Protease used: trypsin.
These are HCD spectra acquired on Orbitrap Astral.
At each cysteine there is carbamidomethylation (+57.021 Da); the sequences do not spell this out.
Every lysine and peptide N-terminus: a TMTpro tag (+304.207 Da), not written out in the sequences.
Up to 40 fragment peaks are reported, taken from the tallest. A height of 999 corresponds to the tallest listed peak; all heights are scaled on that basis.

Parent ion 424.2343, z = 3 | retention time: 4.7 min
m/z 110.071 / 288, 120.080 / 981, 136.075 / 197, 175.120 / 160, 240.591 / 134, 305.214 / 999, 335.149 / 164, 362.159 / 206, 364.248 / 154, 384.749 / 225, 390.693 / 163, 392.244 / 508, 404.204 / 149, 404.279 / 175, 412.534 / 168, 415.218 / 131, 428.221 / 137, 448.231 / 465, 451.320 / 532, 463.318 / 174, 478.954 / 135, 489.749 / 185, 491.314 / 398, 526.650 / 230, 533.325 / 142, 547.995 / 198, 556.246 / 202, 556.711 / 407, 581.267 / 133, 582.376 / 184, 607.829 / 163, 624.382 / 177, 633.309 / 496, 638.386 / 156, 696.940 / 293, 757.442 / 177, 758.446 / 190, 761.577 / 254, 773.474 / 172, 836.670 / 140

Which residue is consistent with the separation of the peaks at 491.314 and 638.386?
They sit 147.072 apart, and that matches phenylalanine (F) (residue mass 147.068).

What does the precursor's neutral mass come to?
With 1.00728 as the proton mass, (m/z − 1.00728) × 3 = 1269.681 Da.

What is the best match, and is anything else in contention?
#1 SVFGGAICR | 0.98

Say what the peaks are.
imm. F at 120.080 | y1 at 175.120 | cleaved tag at 305.214 | y2 at 335.149 | a1 at 364.248 | y7++ at 390.693 | b1 at 392.244 | y3 at 448.231 | a2 at 463.318 | b2 at 491.314 | y6 at 633.309 | b3 at 638.386

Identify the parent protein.
Inositol polyphosphate-4-phosphatase type I A (INPP4A, Q96PE3), residues 223 to 231.

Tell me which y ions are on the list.
y1, y2, y3, y6 and y7.